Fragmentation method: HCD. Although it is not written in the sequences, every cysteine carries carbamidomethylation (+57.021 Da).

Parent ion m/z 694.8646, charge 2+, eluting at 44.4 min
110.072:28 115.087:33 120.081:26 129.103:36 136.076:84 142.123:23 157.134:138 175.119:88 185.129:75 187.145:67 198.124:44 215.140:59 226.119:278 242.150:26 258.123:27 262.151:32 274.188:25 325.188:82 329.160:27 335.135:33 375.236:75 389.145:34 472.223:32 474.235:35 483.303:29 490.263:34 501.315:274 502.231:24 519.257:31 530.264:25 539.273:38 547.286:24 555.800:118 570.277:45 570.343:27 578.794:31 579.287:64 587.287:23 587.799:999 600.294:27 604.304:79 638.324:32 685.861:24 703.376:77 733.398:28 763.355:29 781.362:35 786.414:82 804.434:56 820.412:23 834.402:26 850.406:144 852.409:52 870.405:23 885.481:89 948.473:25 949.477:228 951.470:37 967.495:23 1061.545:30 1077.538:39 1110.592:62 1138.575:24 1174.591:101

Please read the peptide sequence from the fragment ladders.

The precursor sits at m/z 694.8646 with charge 2+, so the neutral mass is 1387.715 Da.

Reading the y ions from the C-terminus, with water plus a proton (19.018) as the start:
y1 175.119: +156.101 = R
y2 262.151: +87.032 = S
y3 375.236: +113.085 = L/I
y4 490.263: +115.027 = D
y5 604.304: +114.041 = N
y6 703.376: +99.072 = V
y7 850.406: +147.030 = M(+15.99)
y8 949.477: +99.071 = V
y9 1077.538: +128.061 = Q
y10 1174.591: +97.053 = P
Last y ion to MH+: 214.13 = a gap consistent with L/I + T

From these steps alone: <214.13>PQVM(ox)VNDLSR. Any L could be I.

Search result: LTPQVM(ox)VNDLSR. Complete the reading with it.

214.13: LT, 214.132 by calculation
Calculated mass 1387.713 Da; observed 1387.715 Da.

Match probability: 0.99
Peak annotations:
y1+	175.12
a2+	187.15
int PQ-CO	198.12
b2+	215.14
int PQ	226.12
y2+	262.15
int PQV	325.19
y3+	375.24
int PQVM(ox)	472.22
int QVM(ox)V	474.24
y4+	490.26
y9-H2O++	530.26
y9++	539.27
y10-CH4SO++	555.80
y10-H2O++	578.79
y10-NH3++	579.29
y10++	587.80
y5+	604.30
y11++	638.32
p-H2O++	685.86
y6+	703.38
y7-CH4SO+	786.41
y7+	850.41
y8-CH4SO+	885.48
y8+	949.48
y9+	1077.54
y10-CH4SO+	1110.59
y10+	1174.59